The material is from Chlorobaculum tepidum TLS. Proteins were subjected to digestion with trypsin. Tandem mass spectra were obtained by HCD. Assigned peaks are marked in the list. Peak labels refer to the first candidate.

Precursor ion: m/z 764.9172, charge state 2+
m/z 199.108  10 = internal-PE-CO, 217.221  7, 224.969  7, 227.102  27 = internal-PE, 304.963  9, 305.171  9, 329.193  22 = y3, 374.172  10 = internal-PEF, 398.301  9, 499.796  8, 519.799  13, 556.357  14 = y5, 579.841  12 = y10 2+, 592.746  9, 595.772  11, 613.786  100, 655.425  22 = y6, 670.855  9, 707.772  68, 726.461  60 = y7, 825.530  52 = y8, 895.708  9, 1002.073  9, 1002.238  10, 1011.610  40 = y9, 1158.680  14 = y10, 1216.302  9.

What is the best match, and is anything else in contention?
GSPEFWVAVVKPGR (prob. 99%)

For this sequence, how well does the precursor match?
The calculated m/z comes out at 764.9172, for an error of 0.0 ppm.

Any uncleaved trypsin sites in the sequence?
No site was missed.

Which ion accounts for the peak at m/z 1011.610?
The peak at m/z 1011.610 is y9: the last 9 residues (WVAVVKPGR), charge 1+.